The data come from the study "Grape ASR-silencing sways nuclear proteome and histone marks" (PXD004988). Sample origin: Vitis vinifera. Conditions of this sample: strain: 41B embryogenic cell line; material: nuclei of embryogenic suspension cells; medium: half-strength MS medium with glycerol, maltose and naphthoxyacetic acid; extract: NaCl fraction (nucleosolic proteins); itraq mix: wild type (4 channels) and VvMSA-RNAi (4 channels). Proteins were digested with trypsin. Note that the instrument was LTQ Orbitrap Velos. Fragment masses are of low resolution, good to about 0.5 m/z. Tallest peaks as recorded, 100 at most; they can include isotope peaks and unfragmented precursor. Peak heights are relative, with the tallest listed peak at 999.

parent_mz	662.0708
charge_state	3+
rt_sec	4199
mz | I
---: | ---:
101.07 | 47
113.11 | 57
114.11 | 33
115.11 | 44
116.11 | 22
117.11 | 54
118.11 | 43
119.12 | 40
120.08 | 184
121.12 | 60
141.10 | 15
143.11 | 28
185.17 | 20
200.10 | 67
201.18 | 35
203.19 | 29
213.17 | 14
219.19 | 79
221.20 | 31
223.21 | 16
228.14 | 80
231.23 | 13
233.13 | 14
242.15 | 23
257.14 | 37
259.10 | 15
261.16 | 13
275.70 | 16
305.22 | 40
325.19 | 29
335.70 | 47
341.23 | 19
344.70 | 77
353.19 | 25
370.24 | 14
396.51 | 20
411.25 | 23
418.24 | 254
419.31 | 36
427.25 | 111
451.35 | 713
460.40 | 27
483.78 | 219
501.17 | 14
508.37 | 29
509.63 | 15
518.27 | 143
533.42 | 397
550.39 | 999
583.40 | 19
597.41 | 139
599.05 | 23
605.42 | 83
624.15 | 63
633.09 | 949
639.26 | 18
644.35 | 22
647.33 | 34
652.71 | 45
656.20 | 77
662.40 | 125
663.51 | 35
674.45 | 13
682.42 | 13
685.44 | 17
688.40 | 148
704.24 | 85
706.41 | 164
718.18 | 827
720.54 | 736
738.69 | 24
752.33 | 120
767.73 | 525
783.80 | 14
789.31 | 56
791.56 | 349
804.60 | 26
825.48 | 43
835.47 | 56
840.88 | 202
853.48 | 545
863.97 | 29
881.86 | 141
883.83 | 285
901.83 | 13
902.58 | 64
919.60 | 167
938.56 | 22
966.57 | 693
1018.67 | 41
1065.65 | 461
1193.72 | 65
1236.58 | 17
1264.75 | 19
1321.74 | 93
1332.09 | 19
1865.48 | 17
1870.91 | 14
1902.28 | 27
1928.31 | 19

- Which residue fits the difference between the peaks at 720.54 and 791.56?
  Taking the difference yields 71.02, in agreement with alanine (A), residue mass 71.04.

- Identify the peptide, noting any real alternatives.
  (+304.21)-NVSTFLVQAGIVK(+304.21) [99%]

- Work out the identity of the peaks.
  451.35	y1
550.39	y2
720.54	y4
791.56	y5
919.60	y6
460.40	y6++
1018.67	y7
419.31	b1
518.27	b2
605.42	b3
706.41	b4
853.48	b5
427.25	b5++
966.57	b6
483.78	b6++
1065.65	b7
533.42	b7++
1193.72	b8
597.41	b8++
1264.75	b9
633.09	b9++
1321.74	b10
718.18	b11++
767.73	b12++
902.58	y6-NH3
688.40	b4-H2O
835.47	b5-H2O
825.48	a5
656.20	precursor-H2O+++

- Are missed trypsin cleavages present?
  No site was missed.